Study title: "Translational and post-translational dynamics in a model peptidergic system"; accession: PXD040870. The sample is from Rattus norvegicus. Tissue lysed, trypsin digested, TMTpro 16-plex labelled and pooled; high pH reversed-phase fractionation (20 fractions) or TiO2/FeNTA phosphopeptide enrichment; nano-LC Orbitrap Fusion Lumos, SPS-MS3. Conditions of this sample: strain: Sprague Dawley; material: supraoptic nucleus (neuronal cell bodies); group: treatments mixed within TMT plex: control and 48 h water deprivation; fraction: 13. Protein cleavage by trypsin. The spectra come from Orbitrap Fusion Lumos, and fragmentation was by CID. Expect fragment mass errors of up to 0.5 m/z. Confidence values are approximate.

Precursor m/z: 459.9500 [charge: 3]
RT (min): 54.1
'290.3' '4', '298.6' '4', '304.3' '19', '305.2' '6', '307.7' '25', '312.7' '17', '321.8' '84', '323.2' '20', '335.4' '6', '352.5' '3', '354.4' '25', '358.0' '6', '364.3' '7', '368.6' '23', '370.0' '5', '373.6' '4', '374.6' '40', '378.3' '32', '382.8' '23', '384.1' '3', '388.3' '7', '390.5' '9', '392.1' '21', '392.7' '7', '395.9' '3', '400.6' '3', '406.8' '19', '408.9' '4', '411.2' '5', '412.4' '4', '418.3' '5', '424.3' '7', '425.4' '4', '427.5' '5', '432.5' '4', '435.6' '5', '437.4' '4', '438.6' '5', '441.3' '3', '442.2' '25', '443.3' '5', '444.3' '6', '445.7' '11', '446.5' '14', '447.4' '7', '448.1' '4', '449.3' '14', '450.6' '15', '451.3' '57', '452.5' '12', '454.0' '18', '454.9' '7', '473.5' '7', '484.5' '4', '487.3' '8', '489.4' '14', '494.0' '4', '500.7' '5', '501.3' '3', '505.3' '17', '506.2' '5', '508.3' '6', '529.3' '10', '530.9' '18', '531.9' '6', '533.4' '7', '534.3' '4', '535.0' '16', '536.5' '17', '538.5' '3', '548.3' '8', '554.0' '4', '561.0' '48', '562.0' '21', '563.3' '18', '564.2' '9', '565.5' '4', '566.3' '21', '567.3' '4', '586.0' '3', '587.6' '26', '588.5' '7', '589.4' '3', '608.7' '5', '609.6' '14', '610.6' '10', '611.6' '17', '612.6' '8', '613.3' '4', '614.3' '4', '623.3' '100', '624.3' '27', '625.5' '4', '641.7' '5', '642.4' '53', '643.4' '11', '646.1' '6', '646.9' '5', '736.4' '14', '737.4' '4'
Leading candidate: [TMTpro]-LSHIGDK[TMTpro]
Confidence: toss-up
Runners-up: [TMTpro]-LSHLGDK[TMTpro] (long shot)
I/L variants: identical fragment masses.
Observed mass: 1376.828 Da
Peaks accounted for (best match):
b3 2+ 321.8
y4 2+ 368.6
b4 2+ 378.3
b5 2+ 406.8
b1 418.3
y1 451.3
b2 505.3
b2 13C 506.2
y2 566.3
y2 13C 567.3
y3 623.3
y3 13C 624.3
b3 642.4
b3 13C 643.4
y4 736.4